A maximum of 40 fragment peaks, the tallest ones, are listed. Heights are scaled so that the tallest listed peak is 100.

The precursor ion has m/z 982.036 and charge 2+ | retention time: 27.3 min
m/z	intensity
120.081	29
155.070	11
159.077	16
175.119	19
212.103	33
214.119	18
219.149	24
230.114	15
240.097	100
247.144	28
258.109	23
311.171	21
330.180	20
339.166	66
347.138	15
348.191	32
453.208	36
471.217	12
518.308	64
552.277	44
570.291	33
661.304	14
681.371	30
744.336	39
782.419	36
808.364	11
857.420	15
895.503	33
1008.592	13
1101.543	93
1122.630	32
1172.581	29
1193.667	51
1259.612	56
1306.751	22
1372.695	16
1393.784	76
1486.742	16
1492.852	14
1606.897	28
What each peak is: 175.119 y1, 518.308 y4, 681.371 y5, 782.419 y6, 895.503 y7, 1008.592 y8, 1122.630 y9, 1193.667 y10, 1306.751 y11, 1393.784 y12, 1492.852 y13, 1606.897 y14, 258.109 b2, 471.217 b4, 570.291 b5, 240.097 b2-H2O, 339.166 b3-H2O, 453.208 b4-H2O, 552.277 b5-H2O, 159.077 a1, 230.114 a2, 214.119 internal VN, 219.149 internal FV-CO, 247.144 internal FV, 120.081 F immonium
Peptide matches:
1. E(cam)AVNVSLANLLTYPFVR (medium, 65%)

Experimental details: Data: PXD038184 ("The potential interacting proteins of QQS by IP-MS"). Sample from Arabidopsis thaliana. Conditions of this sample: material: anthers; time: flower stage 12-15; extract: immunoprecipitate. Digestion of the proteins employed trypsin. These are HCD spectra acquired on LTQ.